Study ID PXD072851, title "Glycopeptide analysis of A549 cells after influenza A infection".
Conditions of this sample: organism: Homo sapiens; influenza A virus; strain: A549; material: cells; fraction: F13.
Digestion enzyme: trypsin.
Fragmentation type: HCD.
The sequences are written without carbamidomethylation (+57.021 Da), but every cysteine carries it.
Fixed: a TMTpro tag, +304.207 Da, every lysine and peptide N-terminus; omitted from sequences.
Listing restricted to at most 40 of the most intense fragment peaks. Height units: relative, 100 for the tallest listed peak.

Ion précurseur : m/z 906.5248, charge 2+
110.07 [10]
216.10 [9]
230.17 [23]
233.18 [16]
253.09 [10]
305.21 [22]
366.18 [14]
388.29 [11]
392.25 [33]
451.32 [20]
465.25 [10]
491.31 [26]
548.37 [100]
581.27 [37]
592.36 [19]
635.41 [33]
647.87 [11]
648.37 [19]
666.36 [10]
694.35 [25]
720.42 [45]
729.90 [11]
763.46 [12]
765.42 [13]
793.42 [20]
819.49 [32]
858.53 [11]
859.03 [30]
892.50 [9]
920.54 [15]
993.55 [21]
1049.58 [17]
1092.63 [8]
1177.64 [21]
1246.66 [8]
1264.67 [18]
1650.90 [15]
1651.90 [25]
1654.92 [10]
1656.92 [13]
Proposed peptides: {"SVTQVTEQSPK": "firm, 99%"}
Molecular formula: C66[13C]14H136N16[15N]4O26
Precursor mass error: +3.6 ppm
Intensity explained: 58%
Bond coverage: 10 of 10
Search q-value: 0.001
Taxon: Homo sapiens
Neutral mass: 1811.035 Da
Specificity: one end was not made by the enzyme
Assignments: 216.10 = QS internal | 305.21 = tag ion | 392.25 = b1 | 451.32 = y1 | 491.31 = b2 | 548.37 = y2 | 592.36 = b3 | 635.41 = y3 | 720.42 = b4 | 763.46 = y4 | 819.49 = b5 | 892.50 = y5 | 920.54 = b6 | 993.55 = y6 | 1049.58 = b7 | 1092.63 = y7 | 1177.64 = b8 | 1246.66 = b9-H2O | 1264.67 = b9